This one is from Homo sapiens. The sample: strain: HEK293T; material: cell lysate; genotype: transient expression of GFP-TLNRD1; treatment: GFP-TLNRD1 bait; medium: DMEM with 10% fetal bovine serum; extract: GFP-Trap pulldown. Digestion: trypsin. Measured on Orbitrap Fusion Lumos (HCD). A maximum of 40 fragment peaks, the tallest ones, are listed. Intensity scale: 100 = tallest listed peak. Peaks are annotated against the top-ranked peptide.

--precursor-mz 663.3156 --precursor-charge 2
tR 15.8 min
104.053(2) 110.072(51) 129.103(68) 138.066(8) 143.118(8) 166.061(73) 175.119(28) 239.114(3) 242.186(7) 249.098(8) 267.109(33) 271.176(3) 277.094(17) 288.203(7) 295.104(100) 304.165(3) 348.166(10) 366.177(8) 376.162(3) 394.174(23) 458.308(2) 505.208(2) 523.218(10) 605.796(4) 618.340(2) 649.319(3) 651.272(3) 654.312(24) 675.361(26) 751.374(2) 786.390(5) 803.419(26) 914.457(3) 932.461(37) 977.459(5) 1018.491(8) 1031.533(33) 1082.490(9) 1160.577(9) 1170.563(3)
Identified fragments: 175.119 is y1 +R, 288.203 is y2 +L, 458.308 is y4 +AV, 618.340 is y5 +C[Carbamidomethyl], 675.361 is y6 +G, 803.419 is y7 +Q, 932.461 is y8 +E, 1031.533 is y9 +V, 1160.577 is y10 +E, 166.061 is b1 +[Formyl]-H, 295.104 is b2 +E, 394.174 is b3 +V, 523.218 is b4 +E, 651.272 is b5 +Q, 271.176 is y2-NH3, 786.390 is y7-NH3, 914.457 is y8-H2O, 277.094 is b2-H2O, 376.162 is b3-H2O, 505.208 is b4-H2O, 138.066 is a1, 267.109 is a2, 366.177 is a3, 654.312 is parent-H2O²⁺, 110.072 is Imm-H
Best match: [Formyl]-HEVEQGC[Carbamidomethyl]AVLR, probability 90%
Modified residues: formylation on the N-terminus and carbamidomethylation on C7
Theoretical neutral mass: 1324.6194 Da
Precursor mass error: -2.1 ppm
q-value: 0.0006
Source protein: Talin rod domain-containing protein 1 (TLNRD1, Q9H1K6)
Residues: 158-168
Protein's organism: Homo sapiens
Neutral mass: 1324.617 Da
Order not shown by the fragments: A8-V9